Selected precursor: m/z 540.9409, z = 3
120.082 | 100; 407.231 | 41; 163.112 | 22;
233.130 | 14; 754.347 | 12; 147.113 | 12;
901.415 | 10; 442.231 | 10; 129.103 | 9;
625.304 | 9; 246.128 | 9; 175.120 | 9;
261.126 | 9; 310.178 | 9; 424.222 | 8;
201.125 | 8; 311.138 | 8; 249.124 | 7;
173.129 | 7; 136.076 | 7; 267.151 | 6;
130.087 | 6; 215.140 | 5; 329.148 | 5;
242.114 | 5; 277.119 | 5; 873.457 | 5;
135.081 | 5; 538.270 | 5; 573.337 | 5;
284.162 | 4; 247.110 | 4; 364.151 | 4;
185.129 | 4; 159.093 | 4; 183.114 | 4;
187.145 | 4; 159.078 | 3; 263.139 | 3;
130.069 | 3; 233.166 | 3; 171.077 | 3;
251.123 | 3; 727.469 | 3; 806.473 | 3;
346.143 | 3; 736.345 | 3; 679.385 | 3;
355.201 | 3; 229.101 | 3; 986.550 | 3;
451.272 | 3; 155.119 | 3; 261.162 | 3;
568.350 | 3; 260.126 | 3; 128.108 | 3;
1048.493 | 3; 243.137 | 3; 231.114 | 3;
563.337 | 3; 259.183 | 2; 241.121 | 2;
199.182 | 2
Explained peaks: 120.08 [imm. F] | 129.10 [y1-H2O] | 130.09 [y1-NH3] | 136.08 [imm. Y] | 147.11 [y1] | 159.08 [int SA] | 173.13 [a2] | 183.11 [b2-H2O] | 201.13 [b2] | 229.10 [int MP] | 233.17 [int IF-CO] | 242.11 [int SAT-H2O] | 249.12 [int FE-CO] | 260.13 [int SAT] | 261.13 [y4-NH3(2+)] | 261.16 [int IF] | 277.12 [int FE] | 310.18 [y2] | 346.14 [int FES-H2O] | 355.20 [b4-H2O] | 364.15 [int FES] | 407.23 [y3] | 442.23 [b5-H2O] | 538.27 [y4] | 625.30 [y5] | 754.35 [y6] | 901.42 [y7] | 1048.49 [y8]
Peptide matches:
  ISATSIFFESMPYK - confident
PTMs: none | Monoisotopic mass: 1619.7905 Da | Explained intensity: 63% | Backbone bonds with an ion: 9 of 13 | Observed mass: 1619.801 Da
Looks chimeric with: C(+57.02)LFTLLGHLDYIR [z=3] - 175.12 [y1] | 451.27 [y3] | 679.39 [y5] | 873.46 [y7] | 986.55 [y8]

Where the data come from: The sample comes from Homo sapiens. Nuclear extracts of HA-ALKBH5 293T cells immunoprecipitated with anti-HA antibody and protein A/G beads, run briefly into SDS gel, single gel slice excised, digested, analysed on Q Exactive. The sample: strain: HEK293T; material: nuclear extract; genotype: overexpression of HA-tagged ALKBH5; treatment: anti-HA affinity purification (bait HA-ALKBH5); medium: DMEM with 10% fetal bovine serum; extract: anti-HA immunoprecipitate, in-gel. Protein digestion was performed with trypsin. Run on Q Exactive, fragmented with HCD.